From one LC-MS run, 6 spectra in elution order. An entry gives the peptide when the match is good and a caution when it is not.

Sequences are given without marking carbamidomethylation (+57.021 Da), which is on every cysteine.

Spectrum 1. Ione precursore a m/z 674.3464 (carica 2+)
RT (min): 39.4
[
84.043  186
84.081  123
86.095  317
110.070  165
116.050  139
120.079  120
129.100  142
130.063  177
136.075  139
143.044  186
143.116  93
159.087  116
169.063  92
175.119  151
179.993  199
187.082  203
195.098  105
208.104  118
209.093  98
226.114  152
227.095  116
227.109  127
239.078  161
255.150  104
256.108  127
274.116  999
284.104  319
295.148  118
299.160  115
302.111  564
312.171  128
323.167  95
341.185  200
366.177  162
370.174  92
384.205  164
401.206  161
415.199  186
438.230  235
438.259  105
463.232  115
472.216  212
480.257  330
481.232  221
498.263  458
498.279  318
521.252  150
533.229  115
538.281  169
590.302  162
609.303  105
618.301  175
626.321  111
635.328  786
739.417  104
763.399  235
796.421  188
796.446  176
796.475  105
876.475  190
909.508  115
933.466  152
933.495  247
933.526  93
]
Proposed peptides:
1) DWLGIQPPERH: confident, 99%
Monoisotopic mass: 1346.6731 Da
Fragment assignments: 84.043 imm E-H2O | 86.095 imm L/I | 110.070 imm H | 274.116 a2 | 284.104 b2-H2O | 295.148 y2-NH3 | 302.111 b2 | 415.199 b3 | 472.216 b4 | 480.257 int PPER | 521.252 y4-NH3 | 538.281 y4 | 618.301 y5-NH3 | 635.328 y5 | 763.399 y6 | 876.475 y7 | 933.495 y8

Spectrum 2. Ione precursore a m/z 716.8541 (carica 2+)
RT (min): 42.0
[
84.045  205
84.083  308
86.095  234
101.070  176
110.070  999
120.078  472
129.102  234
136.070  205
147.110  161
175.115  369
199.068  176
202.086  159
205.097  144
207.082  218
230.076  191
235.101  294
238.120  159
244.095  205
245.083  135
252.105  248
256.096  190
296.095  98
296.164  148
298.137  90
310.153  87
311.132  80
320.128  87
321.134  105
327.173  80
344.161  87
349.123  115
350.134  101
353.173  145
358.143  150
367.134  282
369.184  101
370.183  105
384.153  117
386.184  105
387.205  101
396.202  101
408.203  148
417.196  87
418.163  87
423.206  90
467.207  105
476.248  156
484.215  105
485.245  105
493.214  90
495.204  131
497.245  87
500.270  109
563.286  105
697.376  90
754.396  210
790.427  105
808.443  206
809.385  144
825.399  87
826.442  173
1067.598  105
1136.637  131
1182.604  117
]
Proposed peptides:
1) HNDQIAGFFIDR: fairly confident, 90%
Monoisotopic mass: 1431.6895 Da | Protein: Chemotaxis protein CheW (cheW, O25152) | Position in protein: 104-115
Fragment assignments: 84.045 imm Q-NH3 | 86.095 imm L/I | 110.070 imm H | 252.105 b2 | 349.123 b3-H2O | 358.143 int NDQ | 367.134 b3 | 369.184 y6-NH3^2+ | 423.206 int AGFF | 467.207 a4 | 495.204 b4 | 563.286 b10-H2O^2+ | 697.376 y5 | 754.396 y6

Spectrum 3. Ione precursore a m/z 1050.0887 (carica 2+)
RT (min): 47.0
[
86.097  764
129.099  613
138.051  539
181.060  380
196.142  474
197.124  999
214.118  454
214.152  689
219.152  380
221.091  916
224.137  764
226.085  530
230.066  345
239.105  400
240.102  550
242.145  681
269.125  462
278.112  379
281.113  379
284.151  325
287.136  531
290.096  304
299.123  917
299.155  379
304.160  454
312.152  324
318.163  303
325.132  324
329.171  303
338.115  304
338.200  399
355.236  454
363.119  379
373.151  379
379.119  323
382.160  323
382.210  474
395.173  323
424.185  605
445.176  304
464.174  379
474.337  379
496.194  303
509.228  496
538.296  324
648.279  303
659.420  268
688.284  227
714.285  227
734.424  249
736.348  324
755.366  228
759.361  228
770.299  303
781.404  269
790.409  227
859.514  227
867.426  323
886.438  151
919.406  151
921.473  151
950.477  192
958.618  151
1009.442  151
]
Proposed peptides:
1) QLISNNEVENVSIGQTLIK: tentative, 60%
Fragment assignments: 86.097 imm L/I | 214.152 a2 | 224.137 b2-H2O | 355.236 b3 | 474.337 y4 | 538.296 b5-H2O | 659.420 y6 | 859.514 y8

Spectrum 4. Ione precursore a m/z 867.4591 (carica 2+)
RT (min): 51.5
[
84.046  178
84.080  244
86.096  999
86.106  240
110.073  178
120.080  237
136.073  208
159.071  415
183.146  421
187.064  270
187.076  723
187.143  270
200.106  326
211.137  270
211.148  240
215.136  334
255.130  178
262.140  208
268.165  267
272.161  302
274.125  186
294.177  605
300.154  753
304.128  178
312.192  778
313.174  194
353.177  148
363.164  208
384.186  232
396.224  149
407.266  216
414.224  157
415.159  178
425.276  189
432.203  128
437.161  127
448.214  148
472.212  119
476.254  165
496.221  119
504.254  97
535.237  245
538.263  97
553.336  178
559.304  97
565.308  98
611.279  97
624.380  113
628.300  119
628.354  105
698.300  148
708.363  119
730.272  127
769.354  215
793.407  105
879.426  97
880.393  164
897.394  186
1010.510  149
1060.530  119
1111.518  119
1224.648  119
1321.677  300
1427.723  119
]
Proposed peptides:
1) DALIPITIQAYSADDK: fairly confident, 90%
Monoisotopic mass: 1732.8883 Da
Fragment assignments: 84.080 imm K-NH3 | 86.096 imm L/I | 136.073 imm Y | 262.140 y2 | 272.161 a3 | 300.154 b3 | 312.192 int PIT | 363.164 int QAY | 425.276 int IPIT | 476.254 int IQAY | 535.237 y5 | 553.336 int PITIQ | 698.300 y6 | 897.394 y8 | 1111.518 y10 | 1321.677 y12

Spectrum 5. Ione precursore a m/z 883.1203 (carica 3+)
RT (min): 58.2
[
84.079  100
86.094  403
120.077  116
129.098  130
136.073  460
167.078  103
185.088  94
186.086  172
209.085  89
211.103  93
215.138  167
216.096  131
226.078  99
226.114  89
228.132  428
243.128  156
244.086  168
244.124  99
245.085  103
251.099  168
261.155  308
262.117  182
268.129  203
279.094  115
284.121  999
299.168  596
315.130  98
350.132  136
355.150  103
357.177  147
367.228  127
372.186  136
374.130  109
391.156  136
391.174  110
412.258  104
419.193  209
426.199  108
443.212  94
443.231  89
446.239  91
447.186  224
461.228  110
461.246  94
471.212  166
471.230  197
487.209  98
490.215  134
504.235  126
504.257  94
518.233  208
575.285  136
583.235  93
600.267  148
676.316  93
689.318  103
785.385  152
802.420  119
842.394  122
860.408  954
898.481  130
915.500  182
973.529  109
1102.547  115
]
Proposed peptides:
1) LNAIFNEIPADYAIELPSTNAENK: fairly confident, 90%
Monoisotopic mass: 2646.3177 Da
Fragment assignments: 84.079 imm K-NH3 | 86.094 imm L/I | 228.132 b2 | 261.155 y2 | 299.168 b3 | 315.130 int NAE | 350.132 int ADY | 357.177 int NEI | 372.186 y3-H2O | 412.258 b4 | 443.231 y4-H2O | 446.239 int NAIF | 447.186 int PADY | 461.228 y4 | 575.285 y5 | 676.316 y6 | 785.385 b7-NH3 | 802.420 b7 | 842.394 y8-H2O | 860.408 y8 | 898.481 b8-NH3 | 915.500 b8 | 1102.547 y10

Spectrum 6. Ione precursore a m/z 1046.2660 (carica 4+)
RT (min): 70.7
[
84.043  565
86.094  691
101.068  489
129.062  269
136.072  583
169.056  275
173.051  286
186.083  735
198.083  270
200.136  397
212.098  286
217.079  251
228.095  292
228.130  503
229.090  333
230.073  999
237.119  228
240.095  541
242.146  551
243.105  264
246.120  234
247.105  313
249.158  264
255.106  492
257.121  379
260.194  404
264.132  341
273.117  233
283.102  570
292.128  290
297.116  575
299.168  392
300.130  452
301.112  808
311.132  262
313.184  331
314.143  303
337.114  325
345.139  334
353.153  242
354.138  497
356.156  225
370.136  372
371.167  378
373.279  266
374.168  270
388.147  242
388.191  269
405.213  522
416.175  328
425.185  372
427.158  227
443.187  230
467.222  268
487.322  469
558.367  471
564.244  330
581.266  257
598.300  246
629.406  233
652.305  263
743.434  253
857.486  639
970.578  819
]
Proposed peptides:
1) NGTTIASGATGSDGQTYSTQAIQYLQNQQNILNNAANLLK: fairly confident, 90%
Monoisotopic mass: 4181.0625 Da | Protein: Outer membrane protein HopC (BCM300_00956, A0A238GVQ8) | Position in protein: 193-232
Fragment assignments: 86.094 imm L/I | 255.106 b3-H2O | 260.194 y2 | 273.117 b3 | 300.130 int NNA | 301.112 int DGQ | 356.156 b4-H2O | 371.167 int QNQ | 373.279 y3 | 374.168 b4 | 388.147 int SDGQ | 405.213 int IQY | 487.322 y4 | 558.367 y5 | 629.406 y6 | 743.434 y7 | 857.486 y8 | 970.578 y9

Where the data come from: Conditions of this sample: organism: Helicobacter pylori. Digestion was done with trypsin.